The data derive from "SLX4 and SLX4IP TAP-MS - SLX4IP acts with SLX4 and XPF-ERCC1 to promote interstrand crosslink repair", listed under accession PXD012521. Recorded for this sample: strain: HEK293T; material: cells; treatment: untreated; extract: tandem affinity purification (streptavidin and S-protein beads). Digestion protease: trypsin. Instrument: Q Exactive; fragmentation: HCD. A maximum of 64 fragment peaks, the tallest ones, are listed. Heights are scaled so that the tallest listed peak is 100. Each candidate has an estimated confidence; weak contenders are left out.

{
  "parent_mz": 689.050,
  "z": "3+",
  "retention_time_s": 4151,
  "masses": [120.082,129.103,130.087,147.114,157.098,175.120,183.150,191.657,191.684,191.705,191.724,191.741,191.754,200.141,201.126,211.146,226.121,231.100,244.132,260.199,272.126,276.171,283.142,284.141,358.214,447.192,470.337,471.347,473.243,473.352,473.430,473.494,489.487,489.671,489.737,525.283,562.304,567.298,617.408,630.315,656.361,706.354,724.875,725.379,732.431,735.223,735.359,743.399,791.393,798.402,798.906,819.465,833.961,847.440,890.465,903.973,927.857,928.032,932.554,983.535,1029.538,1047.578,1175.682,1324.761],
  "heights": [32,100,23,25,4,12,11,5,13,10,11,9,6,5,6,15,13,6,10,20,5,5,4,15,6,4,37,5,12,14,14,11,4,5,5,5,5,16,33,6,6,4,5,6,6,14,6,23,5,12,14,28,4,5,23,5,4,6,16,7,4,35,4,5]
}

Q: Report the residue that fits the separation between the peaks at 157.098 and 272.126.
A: For a gap of 115.028, the match is aspartate (D), with residue mass 115.027.

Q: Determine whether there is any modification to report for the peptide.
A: No.

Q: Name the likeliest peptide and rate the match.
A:
  VGDKTELFKDLSDFPLIK, very strong

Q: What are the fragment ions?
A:
147.11,y1
260.20,y2
470.34,y4
617.41,y5
732.43,y6
819.47,y7
932.55,y8
1047.58,y9
1175.68,y10
983.54,y17 2+
157.10,b2
272.13,b3
630.32,b6
743.40,b7
890.47,b8
567.30,b10 2+
724.88,b13 2+
798.40,b14 2+
130.09,y1-NH3
725.38,b7-H2O
129.10,a2
244.13,a3
183.15,PL-CO internal
201.13,LS internal
211.15,PL internal
231.10,TE internal
276.17,FK internal
358.21,FPL internal
447.19,SDFP internal
473.24,DFPL internal
120.08,imm(F)
798.91,b14 2+ isotope

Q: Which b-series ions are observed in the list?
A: b2, b3, b6, b7, b8, b10, b13 and b14.

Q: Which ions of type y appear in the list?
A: y1, y2, y4, y5, y6, y7, y8, y9, y10 and y17.